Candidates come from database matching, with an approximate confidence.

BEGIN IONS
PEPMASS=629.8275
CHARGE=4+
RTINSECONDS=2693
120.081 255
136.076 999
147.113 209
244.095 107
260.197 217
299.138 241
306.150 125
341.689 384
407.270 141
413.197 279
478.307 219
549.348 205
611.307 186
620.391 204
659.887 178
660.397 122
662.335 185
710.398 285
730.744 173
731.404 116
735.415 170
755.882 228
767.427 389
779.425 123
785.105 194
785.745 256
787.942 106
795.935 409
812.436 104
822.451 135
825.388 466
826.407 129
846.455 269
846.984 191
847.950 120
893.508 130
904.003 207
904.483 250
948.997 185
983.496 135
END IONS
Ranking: {"YYRQVDTGNTGRVLASDAAAFLK": "high, 99%"}
Formula: C111H174N32O35; Intensity explained: 69%; Backbone bonds with an ion: 17 of 22; Protein: Epidermal growth factor receptor substrate 15 (EPS15, P42566); Protein's organism: Homo sapiens; Observed mass: 2515.281 Da
Annotation:
120.08  imm. F
136.08  imm. Y
147.11  y1
260.20  y2
299.14  a2
306.15  b4++
407.27  y3
413.20  b6++
478.31  y4
549.35  y5
611.31  b4
620.39  y6
659.89  y13++
710.40  y14++
730.74  y21+++
735.42  y7
755.88  b13++
767.43  y15++
795.94  y16++
812.44  b14++
822.45  y8
825.39  b6
846.46  y17++
847.95  b15++

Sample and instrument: This one is from Homo sapiens. Protein cleavage by trypsin. Which fragmentation method? HCD.